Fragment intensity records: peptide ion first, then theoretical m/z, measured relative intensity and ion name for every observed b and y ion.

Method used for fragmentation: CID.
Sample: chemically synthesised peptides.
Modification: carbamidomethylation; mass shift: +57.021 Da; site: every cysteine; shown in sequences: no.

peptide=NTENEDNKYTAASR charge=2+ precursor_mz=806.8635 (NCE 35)
262.151,88[y2] 333.188,166[y3] 345.140,61[b3] 404.225,265[y4] 455.741,54[y8++] 459.183,30[b4] 473.199,8[b8++] 505.273,621[y5]
513.254,24[y9++] 577.775,47[y10++] 588.226,146[b5] 605.255,2[b10++] 634.797,459[y11++] 640.773,10[b11++] 668.336,999[y6] 676.292,14[b12++]
699.318,450[y12++] 703.253,142[b6] 719.808,22[b13++] 749.842,406[y13++] 796.431,205[y7] 817.296,21[b7] 910.474,875[y8] 945.391,59[b8]
1025.501,528[y9] 1108.454,177[b9] 1154.544,311[y10] 1209.502,96[b10] 1268.587,332[y11] 1280.539,70[b11] 1351.576,65[b12] 1397.629,117[y12]
1438.608,22[b13] 1498.677,2[y13]

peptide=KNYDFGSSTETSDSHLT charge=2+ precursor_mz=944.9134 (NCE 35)
370.208,25[y3] 406.208,10[b3] 445.199,10[y8++] 450.198,17[b8++] 457.241,115[y4] 521.235,132[b4] 539.238,8[y10++] 565.243,21[b10++]
572.267,17[y5] 611.265,32[y12++] 659.283,150[b12++] 659.299,150[y6] 668.304,71[b5] 725.325,63[b6] 742.313,48[y14++] 760.313,145[b14++]
760.347,145[y7] 812.357,70[b7] 828.842,324[b15++] 885.384,999[b16++] 889.390,65[y8] 899.389,90[b8] 990.437,47[y9] 1000.437,45[b9]
1077.469,70[y10] 1129.480,105[b10] 1164.501,55[y11] 1221.523,181[y12] 1230.527,54[b11] 1317.559,23[b12] 1368.591,188[y13] 1432.586,184[b13]
1483.618,48[y14] 1519.618,74[b14] 1646.682,27[y15] 1656.677,5[b15] 1760.725,36[y16]

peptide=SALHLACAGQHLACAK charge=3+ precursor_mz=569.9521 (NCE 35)
159.076,3[b2] 218.150,20[y2] 225.112,12[y4++] 272.160,100[b3] 297.174,23[b6++] 350.184,122[y6++] 377.189,36[b7++] 378.181,73[y3]
409.219,236[b4] 412.708,37[b8++] 414.213,51[y7++] 441.219,83[b9++] 442.724,152[y8++] 449.218,273[y4] 478.243,135[y9++] 505.248,111[b10++]
522.303,317[b5] 558.258,533[y10++] 562.302,243[y5] 573.777,33[b11++] 593.776,627[y11++] 630.319,196[b12++] 650.318,999[y12++] 665.838,84[b13++]
699.361,210[y6] 718.848,784[y13++] 745.853,88[b14++] 753.371,159[b7] 775.390,194[y14++] 781.372,262[b15++] 824.408,60[b8] 827.419,52[y7]
881.430,64[b9] 884.441,78[y8] 955.478,60[y9] 1009.488,104[b10] 1115.508,16[y10] 1186.546,37[y11]

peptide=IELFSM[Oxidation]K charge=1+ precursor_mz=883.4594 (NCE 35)
294.148,73[y2] 356.218,40[b3] 381.180,199[y3] 503.286,53[b4] 528.249,211[y4] 590.318,101[b5] 641.333,999[y5] 737.354,187[b6]
770.375,63[y6]

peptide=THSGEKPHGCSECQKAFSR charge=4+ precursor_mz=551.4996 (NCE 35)
175.119,6[y1] 192.087,2[b4++] 214.106,2[b6+++] 239.114,271[b2] 246.142,10[y6+++] 246.457,10[b7+++] 256.609,2[b5++] 262.151,17[y2]
292.144,3[b8+++] 299.485,1[y7+++] 304.679,8[y5++] 311.151,1[b9+++] 320.656,1[b6++] 326.146,33[b3] 368.709,13[y6++] 369.182,2[b7++]
383.167,6[b4] 393.505,13[b11+++] 409.219,73[y3] 436.519,17[b12+++] 437.712,27[b8++] 448.724,115[y7++] 480.257,188[y4] 489.547,47[y12+++]
489.863,47[b13+++] 512.210,48[b5] 513.245,53[y8++] 521.898,335[y13+++] 546.238,108[b10++] 556.761,13[y9++] 564.596,176[y14+++] 575.247,3[b15+++]
589.754,17[b11++] 598.926,16[b16+++] 607.610,22[y15+++] 608.352,63[y5] 626.618,999[y16+++] 636.777,63[y10++] 640.305,20[b6] 647.949,20[b17+++]
654.275,93[b12++] 665.287,194[y11++] 676.960,11[b18+++] 701.315,20[y18+++] 733.817,96[y12++] 734.291,96[b13++] 736.410,23[y6] 737.358,16[b7]
782.343,269[y13++] 798.320,67[b14++] 862.367,10[b15++] 874.417,4[b8] 896.441,23[y7] 897.886,6[b16++] 939.423,5[y16++] 1014.936,1[b18++]
1025.483,4[y8] 1051.468,1[y18++] 1112.515,2[y9] 1178.501,1[b11] 1272.546,2[y10] 1329.567,3[y11]

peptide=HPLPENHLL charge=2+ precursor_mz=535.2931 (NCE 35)
223.132,2[b4++] 235.119,159[b2] 245.186,39[y2] 313.169,3[y5++] 344.674,12[b6++] 348.203,37[b3] 361.695,25[y6++] 382.245,29[y3]
413.204,714[b7++] 418.237,43[y7++] 445.256,12[b4] 466.764,331[y8++] 469.746,999[b8++] 496.288,66[y4] 574.298,32[b5] 625.330,6[y5]
688.341,48[b6] 722.383,250[y6] 825.400,115[b7] 835.467,177[y7] 932.520,109[y8] 938.484,6[b8]

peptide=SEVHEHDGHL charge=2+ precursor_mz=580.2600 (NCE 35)
217.082,104[b2] 269.161,55[y2] 316.150,33[b3] 326.182,217[y3] 354.159,11[y6++] 422.688,438[y7++] 441.209,135[y4] 446.183,6[b8++]
453.209,191[b4] 472.223,734[y8++] 514.713,999[b9++] 536.744,63[y9++] 707.311,234[y6] 719.311,95[b6] 834.338,349[b7] 844.370,234[y7]
891.359,89[b8] 943.438,53[y8] 1028.418,12[b9]

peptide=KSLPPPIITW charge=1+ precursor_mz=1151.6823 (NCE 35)
419.229,13[y3] 426.271,7[b4] 523.324,7[b5] 532.313,9[y4] 620.377,8[b6] 629.366,35[y5] 726.419,177[y6] 733.461,50[b7]
823.471,999[y7] 846.545,115[b8] 936.555,108[y8] 947.592,289[b9] 1023.587,19[y9]

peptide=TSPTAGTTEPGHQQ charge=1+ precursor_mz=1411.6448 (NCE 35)
412.194,28[y3] 469.215,6[y4] 566.268,999[y5] 616.294,1[b7] 695.311,45[y6] 717.341,5[b8] 796.358,74[y7] 846.384,51[b9]
897.406,44[y8] 943.437,8[b10] 954.428,175[y9] 1000.458,10[b11] 1025.465,113[y10] 1126.512,32[y11] 1137.517,640[b12] 1223.565,679[y12]
1265.576,864[b13] 1310.597,25[y13]

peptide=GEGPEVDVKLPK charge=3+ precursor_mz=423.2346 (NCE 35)
147.113,1[y1] 187.071,90[b2] 243.176,3[y4++] 244.093,15[b3] 244.166,15[y2] 292.710,104[y5++] 350.224,7[y6++] 357.250,7[y3]
399.758,17[y7++] 456.227,1[b9++] 470.188,2[b5] 485.345,2[y4] 512.769,86[b10++] 512.805,86[y9++] 541.316,999[y10++] 569.257,2[b6]
584.413,2[y5] 605.838,2[y11++] 684.284,11[b7] 699.440,1[y6] 783.352,1[b8] 798.508,1[y7] 927.551,1[y8]

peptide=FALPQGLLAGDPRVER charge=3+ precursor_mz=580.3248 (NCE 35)
175.119,2[y1] 202.119,1[y3++] 219.113,69[b2] 280.169,1[y4++] 304.162,1[y2] 328.696,275[y5++] 332.197,50[b3] 386.209,3[y6++]
403.230,3[y3] 414.720,6[y7++] 429.250,2[b4] 450.238,7[y8++] 506.780,17[y9++] 557.308,6[b5] 559.331,4[y4] 563.322,10[y10++]
591.833,26[y11++] 614.330,2[b6] 656.384,48[y5] 668.872,1[b13++] 704.389,999[y13++] 718.406,1[b14++] 727.414,5[b7] 760.931,159[y14++]
771.411,1[y6] 782.928,2[b15++] 796.449,26[y15++] 828.432,1[y7] 840.498,2[b8] 899.469,1[y8] 911.535,3[b9] 968.556,1[b10]
1012.553,1[y9] 1083.583,27[b11] 1125.637,1[y10] 1310.718,1[y12]